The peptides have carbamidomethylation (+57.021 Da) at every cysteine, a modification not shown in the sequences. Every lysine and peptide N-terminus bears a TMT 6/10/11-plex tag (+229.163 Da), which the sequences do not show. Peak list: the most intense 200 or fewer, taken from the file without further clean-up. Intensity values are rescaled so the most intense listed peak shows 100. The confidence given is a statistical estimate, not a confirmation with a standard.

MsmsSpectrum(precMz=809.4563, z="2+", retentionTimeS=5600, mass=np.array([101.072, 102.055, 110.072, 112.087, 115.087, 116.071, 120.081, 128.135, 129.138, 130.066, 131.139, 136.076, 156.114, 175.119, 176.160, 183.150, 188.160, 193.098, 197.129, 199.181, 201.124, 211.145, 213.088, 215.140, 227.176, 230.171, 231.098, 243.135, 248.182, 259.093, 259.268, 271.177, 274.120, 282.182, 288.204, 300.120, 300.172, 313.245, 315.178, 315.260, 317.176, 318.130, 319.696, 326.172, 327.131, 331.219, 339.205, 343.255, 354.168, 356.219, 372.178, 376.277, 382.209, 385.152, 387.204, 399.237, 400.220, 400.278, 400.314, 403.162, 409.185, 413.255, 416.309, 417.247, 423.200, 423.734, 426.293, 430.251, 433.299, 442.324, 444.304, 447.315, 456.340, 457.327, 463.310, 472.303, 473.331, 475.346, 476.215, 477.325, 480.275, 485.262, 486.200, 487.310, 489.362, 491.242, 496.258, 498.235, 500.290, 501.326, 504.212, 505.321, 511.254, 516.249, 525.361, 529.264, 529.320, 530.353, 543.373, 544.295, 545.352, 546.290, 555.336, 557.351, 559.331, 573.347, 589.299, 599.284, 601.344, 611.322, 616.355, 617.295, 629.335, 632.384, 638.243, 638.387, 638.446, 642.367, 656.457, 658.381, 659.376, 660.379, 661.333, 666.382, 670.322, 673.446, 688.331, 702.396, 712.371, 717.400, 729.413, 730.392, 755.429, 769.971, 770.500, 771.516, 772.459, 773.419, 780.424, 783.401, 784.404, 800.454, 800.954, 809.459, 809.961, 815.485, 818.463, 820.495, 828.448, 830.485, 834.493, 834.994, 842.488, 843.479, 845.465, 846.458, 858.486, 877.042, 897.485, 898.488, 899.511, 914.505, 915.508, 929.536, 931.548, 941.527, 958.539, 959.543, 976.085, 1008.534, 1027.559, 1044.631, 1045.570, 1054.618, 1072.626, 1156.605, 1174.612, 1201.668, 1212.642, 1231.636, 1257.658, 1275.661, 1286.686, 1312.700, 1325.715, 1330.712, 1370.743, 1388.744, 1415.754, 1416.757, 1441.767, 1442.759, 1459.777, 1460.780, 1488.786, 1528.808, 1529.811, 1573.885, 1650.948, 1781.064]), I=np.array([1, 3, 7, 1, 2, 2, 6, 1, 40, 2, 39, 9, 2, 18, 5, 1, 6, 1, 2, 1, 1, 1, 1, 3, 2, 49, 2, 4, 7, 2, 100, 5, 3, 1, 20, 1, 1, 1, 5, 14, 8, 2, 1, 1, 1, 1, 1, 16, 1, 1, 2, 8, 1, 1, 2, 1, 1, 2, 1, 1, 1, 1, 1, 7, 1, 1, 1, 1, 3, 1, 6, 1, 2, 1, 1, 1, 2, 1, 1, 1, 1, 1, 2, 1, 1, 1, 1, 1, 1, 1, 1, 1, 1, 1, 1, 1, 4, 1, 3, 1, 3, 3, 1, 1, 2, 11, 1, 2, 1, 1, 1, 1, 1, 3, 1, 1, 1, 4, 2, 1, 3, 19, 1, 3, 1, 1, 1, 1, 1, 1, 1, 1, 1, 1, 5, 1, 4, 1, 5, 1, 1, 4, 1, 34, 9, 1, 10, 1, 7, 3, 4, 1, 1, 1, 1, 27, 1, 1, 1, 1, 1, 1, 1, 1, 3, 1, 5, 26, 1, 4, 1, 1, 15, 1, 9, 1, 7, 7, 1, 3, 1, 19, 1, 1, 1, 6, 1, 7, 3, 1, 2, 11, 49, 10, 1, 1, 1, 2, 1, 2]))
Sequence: LTESWLLEELR (very high)
Chemical formula: C71[13C]4H121N16[15N]O22 | Calculated mass: 1616.8977 Da | Mass error: +0.2 ppm | Cleavages seen: 10 of 10 | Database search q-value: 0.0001 | Protein's organism: Bacillus subtilis | Observed mass: 1616.898 Da | Order taken from the database: none
Assignments: 102.055 is imm E, 112.087 is imm R-NH3, 128.135 is tag reporter, 129.138 is tag reporter, 131.139 is tag reporter, 175.119 is y1, 230.171 is tag ion, 271.177 is y2-NH3, 288.204 is y2, 300.120 is TES-H2O internal, 315.260 is a1, 318.130 is TES internal, 343.255 is b1, 354.168 is LEE-H2O internal, 356.219 is LLE internal, 372.178 is LEE internal, 385.152 is ESW-H2O internal, 387.204 is SWL internal, 399.237 is y3-H2O, 400.220 is y3-NH3, 403.162 is ESW internal, 413.255 is WLL internal, 416.309 is a2, 417.247 is y3, 426.293 is b2-H2O, 444.304 is b2, 485.262 is LLEE internal, 500.290 is SWLL internal, 504.212 is TESW internal, 516.249 is ESWL internal, 529.264 is y4-NH3, 545.352 is a3, 546.290 is y4, 555.336 is b3-H2O, 573.347 is b3, 629.335 is y10-H2O^2, 632.384 is a4, 642.367 is b4-H2O, 659.376 is y5, 660.379 is b4, 755.429 is y6-NH3, 772.459 is y6, 800.454 is precursor-H2O^2, 800.954 is precursor-H2O^2 13C, 809.459 is precursor^2, 809.961 is precursor^2 13C, 818.463 is a5, 828.448 is b5-H2O, 846.458 is b5, 931.548 is a6, 941.527 is b6-H2O, 958.539 is y7, 959.543 is b6, 1027.559 is y8-H2O, 1044.631 is a7, 1045.570 is y8, 1054.618 is b7-H2O, 1072.626 is b7, 1156.605 is y9-H2O, 1174.612 is y9, 1201.668 is b8, 1257.658 is y10-H2O, 1275.661 is y10, 1312.700 is b9-H2O, 1330.712 is b9

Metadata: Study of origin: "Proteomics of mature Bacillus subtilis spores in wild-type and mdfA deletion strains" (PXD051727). The sample was sourced from Bacillus subtilis PY79. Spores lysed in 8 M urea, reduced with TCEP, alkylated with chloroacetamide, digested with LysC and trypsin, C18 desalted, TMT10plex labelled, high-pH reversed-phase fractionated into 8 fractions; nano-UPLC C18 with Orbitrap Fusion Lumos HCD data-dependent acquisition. The enzyme used for digestion was trypsin.